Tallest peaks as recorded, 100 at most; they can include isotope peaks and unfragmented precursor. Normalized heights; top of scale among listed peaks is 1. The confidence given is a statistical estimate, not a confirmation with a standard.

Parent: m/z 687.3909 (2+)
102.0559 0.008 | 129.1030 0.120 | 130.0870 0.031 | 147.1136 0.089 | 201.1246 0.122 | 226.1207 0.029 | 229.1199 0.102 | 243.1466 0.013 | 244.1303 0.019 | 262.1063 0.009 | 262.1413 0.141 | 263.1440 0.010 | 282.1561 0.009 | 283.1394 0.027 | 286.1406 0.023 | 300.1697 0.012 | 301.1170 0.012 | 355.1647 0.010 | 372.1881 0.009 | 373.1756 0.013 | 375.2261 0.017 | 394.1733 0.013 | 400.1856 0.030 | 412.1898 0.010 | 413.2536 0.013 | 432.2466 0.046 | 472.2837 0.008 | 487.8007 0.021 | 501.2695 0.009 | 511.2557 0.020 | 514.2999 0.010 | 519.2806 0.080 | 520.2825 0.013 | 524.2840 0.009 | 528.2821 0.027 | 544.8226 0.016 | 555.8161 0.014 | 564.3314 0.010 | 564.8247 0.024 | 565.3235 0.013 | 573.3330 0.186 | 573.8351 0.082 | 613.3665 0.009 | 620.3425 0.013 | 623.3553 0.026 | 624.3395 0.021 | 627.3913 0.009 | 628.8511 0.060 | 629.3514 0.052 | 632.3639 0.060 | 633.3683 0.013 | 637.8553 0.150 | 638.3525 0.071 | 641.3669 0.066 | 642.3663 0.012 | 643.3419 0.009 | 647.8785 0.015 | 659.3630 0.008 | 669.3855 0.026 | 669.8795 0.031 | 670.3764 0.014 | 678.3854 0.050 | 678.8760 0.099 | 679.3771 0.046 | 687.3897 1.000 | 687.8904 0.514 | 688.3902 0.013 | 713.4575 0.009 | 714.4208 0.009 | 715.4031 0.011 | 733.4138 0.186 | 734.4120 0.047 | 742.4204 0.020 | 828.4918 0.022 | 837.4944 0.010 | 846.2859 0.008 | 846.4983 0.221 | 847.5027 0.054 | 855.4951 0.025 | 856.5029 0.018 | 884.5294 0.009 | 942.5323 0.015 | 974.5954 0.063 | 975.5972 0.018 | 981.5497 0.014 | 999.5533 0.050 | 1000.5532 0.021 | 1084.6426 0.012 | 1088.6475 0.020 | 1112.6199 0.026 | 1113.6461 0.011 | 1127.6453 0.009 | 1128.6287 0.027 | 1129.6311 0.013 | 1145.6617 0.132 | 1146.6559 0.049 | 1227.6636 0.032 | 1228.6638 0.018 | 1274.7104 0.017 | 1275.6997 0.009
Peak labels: 147.1136 -> y1; 262.1413 -> y2; 375.2261 -> y3; 432.2466 -> y4; 519.2806 -> y5; 632.3639 -> y6; 733.4138 -> y7; 846.4983 -> y8; 974.5954 -> y9; 487.8007 -> y9++; 1088.6475 -> y10; 544.8226 -> y10++; 1145.6617 -> y11; 573.3330 -> y11++; 1274.7104 -> y12; 637.8553 -> y12++; 229.1199 -> b2; 286.1406 -> b3; 400.1856 -> b4; 528.2821 -> b5; 641.3669 -> b6; 742.4204 -> b7; 855.4951 -> b8; 942.5323 -> b9; 999.5533 -> b10; 1227.6636 -> b12; 129.1030 -> y1-H2O; 130.0870 -> y1-NH3; 244.1303 -> y2-H2O; 501.2695 -> y5-H2O; 715.4031 -> y7-H2O; 828.4918 -> y8-H2O; 1127.6453 -> y11-H2O; 1128.6287 -> y11-NH3; 564.3314 -> y11-H2O++; 564.8247 -> y11-NH3++; 628.8511 -> y12-H2O++; 511.2557 -> b5-NH3; 623.3553 -> b6-H2O; 624.3395 -> b6-NH3; 837.4944 -> b8-H2O; 981.5497 -> b10-H2O; 201.1246 -> a2; 372.1881 -> a4; 613.3665 -> a6; 714.4208 -> a7; 678.3854 -> parent-H2O++; 678.8760 -> parent-NH3++; 687.3897 -> parent++; 243.1466 -> internal-NK; 300.1697 -> internal-GNK; 301.1170 -> internal-EGN; 373.1756 -> internal-SGID; 413.2536 -> internal-GNKL; 102.0559 -> immonium E; 263.1440 -> y2 iso1; 520.2825 -> y5 iso1; 565.3235 -> y11-NH3++ iso1; 573.8351 -> y11++ iso1; 629.3514 -> y12-H2O++ iso1; 633.3683 -> y6 iso1; 638.3525 -> y12++ iso1; 642.3663 -> b6 iso1; 679.3771 -> parent-NH3++ iso1; 687.8904 -> parent++ iso1; 688.3902 -> parent++ iso2; 734.4120 -> y7 iso1; 847.5027 -> y8 iso1; 856.5029 -> b8 iso1; 975.5972 -> y9 iso1; 1000.5532 -> b10 iso1; 1129.6311 -> y11-NH3 iso1; 1146.6559 -> y11 iso1; 1228.6638 -> b12 iso1
Sequence: VEGNKLTLSGIDK - 99%
Modified residues: none | Monoisotopic mass: 1372.7562 Da | Error: +8.0 ppm | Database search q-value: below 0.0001 | Observed mass: 1372.767 Da

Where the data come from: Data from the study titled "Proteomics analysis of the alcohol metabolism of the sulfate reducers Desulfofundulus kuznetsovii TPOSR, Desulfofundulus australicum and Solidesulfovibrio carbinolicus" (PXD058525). Experimental condition: material: cells; genotype: wild type; treatment: electron donor: ethanol; dose: 20 mM; medium: sulfate basal medium with cobalt and vitamin B12; time: mid-exponential phase. Proteins were cut into peptides with trypsin. Note that the data were acquired on Orbitrap Exploris 480 with HCD fragmentation.